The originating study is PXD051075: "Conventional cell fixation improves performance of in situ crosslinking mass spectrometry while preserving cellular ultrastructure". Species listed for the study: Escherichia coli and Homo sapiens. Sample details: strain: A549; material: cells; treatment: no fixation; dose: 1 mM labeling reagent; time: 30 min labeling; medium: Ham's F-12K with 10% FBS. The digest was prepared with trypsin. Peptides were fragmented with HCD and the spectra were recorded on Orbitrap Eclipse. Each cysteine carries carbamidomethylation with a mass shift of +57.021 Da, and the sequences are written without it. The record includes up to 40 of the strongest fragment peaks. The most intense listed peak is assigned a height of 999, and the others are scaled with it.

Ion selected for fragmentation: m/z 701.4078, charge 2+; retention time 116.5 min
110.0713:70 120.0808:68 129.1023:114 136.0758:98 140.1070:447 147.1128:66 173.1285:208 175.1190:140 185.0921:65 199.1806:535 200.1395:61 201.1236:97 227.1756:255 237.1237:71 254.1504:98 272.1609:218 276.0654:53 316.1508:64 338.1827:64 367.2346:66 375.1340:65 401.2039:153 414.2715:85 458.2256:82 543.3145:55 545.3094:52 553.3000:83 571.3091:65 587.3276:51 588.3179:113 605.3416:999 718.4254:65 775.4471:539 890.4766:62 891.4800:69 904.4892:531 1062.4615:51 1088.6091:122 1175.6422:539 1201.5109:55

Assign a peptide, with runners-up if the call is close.
IISK[+56.0262]EGIPGLYR
Estimated confidence: probable, 90%

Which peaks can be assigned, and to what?
136.0758 = imm(Y), 173.1285 = internal IS-CO, 175.1190 = y_1, 199.1806 = a_2, 201.1236 = internal IS, 227.1756 = b_2, 254.1504 = internal SK[+56.0262]-H2O, 272.1609 = internal SK[+56.0262], 338.1827 = y_2, 401.2039 = internal SK[+56.0262]E, 458.2256 = internal SK[+56.0262]EG, 605.3416 = y_5, 718.4254 = y_6, 775.4471 = y_7, 904.4892 = y_8, 1088.6091 = y_9, 1175.6422 = y_10

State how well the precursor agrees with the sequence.
Theory gives m/z 701.4087; the error is then -1.2 ppm.

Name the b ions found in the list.
b2.

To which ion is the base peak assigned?
m/z 605.3416 is due to y_5, that is, the last 5 residues (PGLYR), charge 1+.

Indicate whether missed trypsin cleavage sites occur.
Missed cleavages: none.